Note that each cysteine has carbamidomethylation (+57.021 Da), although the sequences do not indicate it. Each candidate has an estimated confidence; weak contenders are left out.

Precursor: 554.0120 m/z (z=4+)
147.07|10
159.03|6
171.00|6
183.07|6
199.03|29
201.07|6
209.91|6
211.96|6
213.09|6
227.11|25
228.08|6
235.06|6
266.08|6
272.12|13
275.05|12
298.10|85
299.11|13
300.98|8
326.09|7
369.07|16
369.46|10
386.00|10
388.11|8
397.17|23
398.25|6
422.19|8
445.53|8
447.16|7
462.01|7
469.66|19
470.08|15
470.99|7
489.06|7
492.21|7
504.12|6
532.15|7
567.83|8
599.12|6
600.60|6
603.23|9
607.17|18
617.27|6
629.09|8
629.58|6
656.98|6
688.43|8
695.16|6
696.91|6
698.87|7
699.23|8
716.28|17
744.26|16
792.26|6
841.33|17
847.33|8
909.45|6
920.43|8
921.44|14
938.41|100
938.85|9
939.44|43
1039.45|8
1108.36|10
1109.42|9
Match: VTQCNLYPEAVPPHCHYK [very high]
Formula: C98H145N27O28S2
Calculated mass: 2212.0194 Da
Error: -0.2 ppm
Matched intensity: 35%
Cleavages seen: 10 of 17
Ion assignments: 147.07: y1, 183.07: b2-H2O, 201.07: b2, 447.16: y3, 469.66: y7(2+), 603.23: b5, 607.17: y4, 629.09: y15(3+) or b11-H2O(2+), 699.23: b6-NH3, 716.28: b6, 744.26: y5, 841.33: y6, 920.43: y7-H2O, 921.44: y7-NH3, 938.41: y7, 1108.36: y9, 1109.42: y9+i

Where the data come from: enzyme=trypsin. The data were collected using HCD fragmentation. MS2 resolution: low (0.5 m/z tolerance).